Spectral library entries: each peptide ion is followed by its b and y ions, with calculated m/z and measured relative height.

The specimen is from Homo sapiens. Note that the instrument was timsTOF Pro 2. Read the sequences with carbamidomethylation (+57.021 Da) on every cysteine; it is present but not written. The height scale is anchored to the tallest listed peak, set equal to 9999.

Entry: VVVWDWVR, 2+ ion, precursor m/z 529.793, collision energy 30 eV
298.213;9999 [b_3]
761.373;9999 [y_5]
860.441;6586 [y_6]
575.294;5966 [y_4]
460.267;1705 [y_3]

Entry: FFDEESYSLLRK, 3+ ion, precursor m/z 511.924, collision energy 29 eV
620.314;9999 [y_10++]
616.414;5746 [y_5]
295.144;4724 [b_2]
303.214;4331 [y_2]
416.298;4094 [y_3]
668.256;4016 [b_5]
693.849;3752 [y_11++]
529.382;3437 [y_4]
433.758;3413 [y_7++]
694.330;3227 [b_11++]
562.801;3176 [y_9++]
779.477;3176 [y_6]
995.552;2389 [y_8]
1124.595;2047 [y_9]
1239.622;1601 [y_10]
866.509;1575 [y_7]

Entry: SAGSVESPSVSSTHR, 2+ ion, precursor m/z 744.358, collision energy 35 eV
618.273;9999 [b_7]
1086.517;8051 [y_10]
773.390;7787 [y_7]
587.290;7343 [y_5]
870.443;7255 [y_8]
1272.618;4514 [y_12]
957.475;1947 [y_9]
500.258;885 [y_4]

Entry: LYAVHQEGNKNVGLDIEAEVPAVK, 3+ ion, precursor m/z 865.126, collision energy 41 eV
848.467;9999 [y_16++]
1254.623;8212 [b_11]
642.382;8144 [y_6]
842.462;7211 [y_8]
1240.643;7001 [y_23++]
348.192;6855 [b_3]
447.260;6430 [b_4]
713.419;5356 [y_7]
1070.573;3357 [y_10]

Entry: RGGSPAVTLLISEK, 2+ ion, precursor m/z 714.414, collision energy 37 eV
952.557;9999 [b_10]
363.187;9125 [y_3]
839.473;7997 [b_9]
1281.716;6874 [b_13]
702.440;4936 [y_6]
1065.641;3813 [b_11]
1152.674;3125 [b_12]
726.389;2876 [b_8]